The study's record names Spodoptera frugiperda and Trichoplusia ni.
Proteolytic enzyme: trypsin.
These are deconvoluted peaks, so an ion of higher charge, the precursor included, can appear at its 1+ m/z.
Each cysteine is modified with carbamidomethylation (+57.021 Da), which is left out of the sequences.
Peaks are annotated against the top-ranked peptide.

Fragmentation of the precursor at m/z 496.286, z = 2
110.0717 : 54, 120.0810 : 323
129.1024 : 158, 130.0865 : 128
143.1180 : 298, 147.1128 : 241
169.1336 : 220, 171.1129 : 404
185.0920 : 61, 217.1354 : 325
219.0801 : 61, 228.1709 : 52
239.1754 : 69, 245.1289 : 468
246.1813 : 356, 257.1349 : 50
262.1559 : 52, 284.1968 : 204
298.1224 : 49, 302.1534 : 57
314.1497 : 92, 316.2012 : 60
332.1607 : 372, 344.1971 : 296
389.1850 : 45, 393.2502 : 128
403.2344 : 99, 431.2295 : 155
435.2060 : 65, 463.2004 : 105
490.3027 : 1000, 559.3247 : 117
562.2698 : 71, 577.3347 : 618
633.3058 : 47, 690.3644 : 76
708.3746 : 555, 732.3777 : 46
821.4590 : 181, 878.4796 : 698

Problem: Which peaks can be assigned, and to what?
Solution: 120.0810 is Imm-F; 129.1024 is y_1-H2O; 130.0865 is y_1-NH3; 143.1180 is a_2; 147.1128 is y_1; 171.1129 is b_2; 185.0920 is internal SP; 217.1354 is internal PF-CO; 219.0801 is internal MS; 228.1709 is y_2-H2O; 245.1289 is internal PF; 246.1813 is y_2; 284.1968 is b_3; 302.1534 is internal GLM; 314.1497 is internal SPF-H2O; 332.1607 is internal SPF; 344.1971 is internal PFV; 389.1850 is internal GLMS; 393.2502 is y_3; 431.2295 is y_8-NH3²⁺; 463.2004 is internal MSPF; 490.3027 is y_4; 559.3247 is y_5-H2O; 577.3347 is y_5; 690.3644 is y_6-H2O; 708.3746 is y_6; 821.4590 is y_7; 878.4796 is y_8

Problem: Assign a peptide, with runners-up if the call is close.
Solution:
- LGLMSPFVK (confidence 99%)

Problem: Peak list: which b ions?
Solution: b2 and b3.

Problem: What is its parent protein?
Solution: Dihydrolipoyllysine-residue succinyltransferase component of 2-oxoglutarate dehydrogenase complex, mitochondrial (LOC118278521, A0A9R0DHN7, Spodoptera frugiperda), residues 296 to 304; the same sequence is also encoded elsewhere (other genes: 2).

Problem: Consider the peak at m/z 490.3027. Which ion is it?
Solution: The signal at m/z 490.3027 corresponds to y_4, namely the last 4 residues (PFVK), charge 1+.

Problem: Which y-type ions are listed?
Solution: y1, y2, y3, y4, y5, y6, y7 and y8.